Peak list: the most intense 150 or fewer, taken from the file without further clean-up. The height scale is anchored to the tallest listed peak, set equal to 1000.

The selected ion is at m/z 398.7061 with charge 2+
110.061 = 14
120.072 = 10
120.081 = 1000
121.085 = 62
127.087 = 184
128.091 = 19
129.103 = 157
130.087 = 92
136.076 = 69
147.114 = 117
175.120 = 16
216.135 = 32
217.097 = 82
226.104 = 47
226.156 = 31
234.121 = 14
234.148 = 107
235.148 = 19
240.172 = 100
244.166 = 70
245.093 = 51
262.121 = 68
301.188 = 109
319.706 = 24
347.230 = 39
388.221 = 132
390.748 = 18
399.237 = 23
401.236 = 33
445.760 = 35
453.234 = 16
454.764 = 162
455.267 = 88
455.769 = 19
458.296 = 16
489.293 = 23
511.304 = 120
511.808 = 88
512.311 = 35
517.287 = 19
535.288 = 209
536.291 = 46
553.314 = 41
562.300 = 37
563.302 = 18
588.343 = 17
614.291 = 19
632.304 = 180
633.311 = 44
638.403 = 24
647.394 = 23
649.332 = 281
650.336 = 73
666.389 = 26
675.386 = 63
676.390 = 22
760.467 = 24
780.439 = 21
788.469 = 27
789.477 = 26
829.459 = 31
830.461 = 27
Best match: FNFSGPK (prob. 99%)
Mods: none
Share of listed intensity explained: 59%
Bond coverage: 6 of 6
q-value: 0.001
Observed mass: 795.398 Da
Assigned peaks:
120.081: immonium F
121.085: immonium F M+1
129.103: y1-H2O+
130.087: y1-NH3+
147.114: y1+
226.156: y2-H2O+
234.121: a2+
244.166: y2+
245.093: b2-NH3+
262.121: b2+
301.188: y3+
388.221: y4+
517.287: y5-H2O+
535.288: y5+
536.291: y5+ M+1
632.304: y6-NH3+
633.311: y6-NH3+ M+1
649.332: y6+
650.336: y6+ M+1

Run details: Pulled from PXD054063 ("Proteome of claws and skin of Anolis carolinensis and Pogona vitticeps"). The study covers Anolis carolinensis and Pogona vitticeps. Sample conditions: material: back skin. Peptides were produced with trypsin as the protease. Recorded with HCD fragmentation (instrument: Orbitrap Exploris 480).